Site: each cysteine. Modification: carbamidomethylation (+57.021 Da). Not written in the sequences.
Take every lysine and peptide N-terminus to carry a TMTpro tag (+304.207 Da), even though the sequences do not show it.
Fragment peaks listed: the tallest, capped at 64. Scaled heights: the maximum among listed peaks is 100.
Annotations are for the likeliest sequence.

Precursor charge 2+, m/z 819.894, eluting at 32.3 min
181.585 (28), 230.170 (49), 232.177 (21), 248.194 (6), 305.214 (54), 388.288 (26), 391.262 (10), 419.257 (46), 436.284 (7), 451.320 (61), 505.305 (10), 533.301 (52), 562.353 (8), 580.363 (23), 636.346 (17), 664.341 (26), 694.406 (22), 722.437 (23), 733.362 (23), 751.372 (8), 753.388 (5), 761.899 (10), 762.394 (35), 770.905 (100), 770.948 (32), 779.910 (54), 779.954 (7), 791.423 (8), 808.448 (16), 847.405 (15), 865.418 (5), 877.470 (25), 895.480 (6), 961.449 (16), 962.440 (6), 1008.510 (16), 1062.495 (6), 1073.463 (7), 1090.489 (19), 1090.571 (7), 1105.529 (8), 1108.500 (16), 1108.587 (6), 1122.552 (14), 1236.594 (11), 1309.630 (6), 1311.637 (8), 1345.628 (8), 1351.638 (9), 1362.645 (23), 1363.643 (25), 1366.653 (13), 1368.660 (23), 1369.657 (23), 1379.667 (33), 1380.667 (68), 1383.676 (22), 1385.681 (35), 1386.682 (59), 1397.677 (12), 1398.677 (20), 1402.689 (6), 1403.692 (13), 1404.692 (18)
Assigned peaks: y(1) +K = 451.320, y(2) +E = 580.363, y(3) +N = 694.406, y(4) +N = 808.448, b(1) +N = 419.257, b(2) +N = 533.301, b(3) +M = 664.341, y(2)-H2O = 562.353, y(4)-NH3 = 791.423, y(5)-H3PO4 = 877.470, y(6)-H3PO4 = 1008.510, y(7)-H3PO4 = 1122.552, b(4)-H3PO4 = 733.362, b(5)-H3PO4 = 847.405, b(6)-H3PO4 = 961.449, b(7)-H3PO4 = 1090.489, a(1) = 391.262, a(2) = 505.305, a(3) = 636.346, precursor-H3PO4++ = 770.905, whole tag = 305.214
Putative peptide: NNMS[Phospho]NNEK
How sure: 0.99
Not ruled out: -
Modifications: phosphorylation on S4
Chemical formula: C51[13C]14H110N15[15N]4O25PS
Share of listed intensity explained: 42%
Cleavages seen: 7 of 7
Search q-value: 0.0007
Taxon: Plasmodium falciparum
Order not shown by the fragments: none

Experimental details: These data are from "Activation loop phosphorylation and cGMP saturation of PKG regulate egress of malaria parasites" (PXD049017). In terms of species, the sample is from Plasmodium falciparum 3D7. Sample details: strain: 3D7; material: schizonts; treatment: compound 2 for 2 h then washout for 15 min; extract: phosphopeptides (SMOAC TiO2 and Fe-NTA), high pH reversed-phase fraction; tmt mix: PKG-GFP control, pkg T695A and pkg T695E lines (rapamycin treated), 3 biological x 2 technical replicates; fraction: 4. Digestion protease: trypsin. The measurements used Orbitrap Eclipse as the mass spectrometer and HCD for fragmentation.